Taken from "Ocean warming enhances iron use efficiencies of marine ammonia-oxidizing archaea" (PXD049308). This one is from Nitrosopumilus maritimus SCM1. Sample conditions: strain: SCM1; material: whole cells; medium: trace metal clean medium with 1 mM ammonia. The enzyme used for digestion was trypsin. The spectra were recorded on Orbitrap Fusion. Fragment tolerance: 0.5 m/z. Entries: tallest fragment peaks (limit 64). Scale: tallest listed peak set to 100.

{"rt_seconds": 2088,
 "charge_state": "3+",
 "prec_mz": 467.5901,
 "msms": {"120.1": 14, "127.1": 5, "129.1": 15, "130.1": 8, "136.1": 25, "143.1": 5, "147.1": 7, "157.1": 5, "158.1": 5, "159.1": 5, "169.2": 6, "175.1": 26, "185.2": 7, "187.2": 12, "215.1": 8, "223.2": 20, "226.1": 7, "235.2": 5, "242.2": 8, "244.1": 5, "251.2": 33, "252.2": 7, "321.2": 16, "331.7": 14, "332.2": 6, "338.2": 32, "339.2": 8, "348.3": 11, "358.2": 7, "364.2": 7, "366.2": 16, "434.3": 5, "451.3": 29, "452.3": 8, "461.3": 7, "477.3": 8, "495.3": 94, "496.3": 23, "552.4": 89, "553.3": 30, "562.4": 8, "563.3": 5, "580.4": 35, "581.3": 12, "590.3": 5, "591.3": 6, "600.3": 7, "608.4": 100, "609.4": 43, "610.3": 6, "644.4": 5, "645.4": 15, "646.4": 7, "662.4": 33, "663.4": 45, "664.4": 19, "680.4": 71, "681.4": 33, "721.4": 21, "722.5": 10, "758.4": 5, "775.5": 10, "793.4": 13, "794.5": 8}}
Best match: HLDEILQTIYR
Posterior probability: 0.99
Next best: none
Chemical formula: C63H101N17O19
Explained intensity: 69%
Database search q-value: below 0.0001
From protein: Ornithine cyclodeaminase (Nmar_0863, A9A1C4)
Organism: Nitrosopumilus maritimus
Annotated peaks: 136.1 [imm(Y)], 157.1 [y1-H2O], 158.1 [y1-NH3], 175.1 [y1], 223.2 [a2], 251.2 [b2], 321.2 [y2-NH3], 331.7 [y5-H2O++], 338.2 [y2], 348.3 [b3-H2O], 366.2 [b3], 434.3 [y3-NH3], 451.3 [y3], 452.3 [y3 isotope], 477.3 [b4-H2O], 495.3 [b4], 496.3 [b4 isotope], 552.4 [y4], 553.3 [y4 isotope], 590.3 [b5-H2O], 608.4 [b5], 609.4 [b5 isotope], 680.4 [y5], 681.4 [y5 isotope], 721.4 [b6], 722.5 [b6 isotope], 775.5 [y6-H2O], 793.4 [y6], 794.5 [y6 isotope]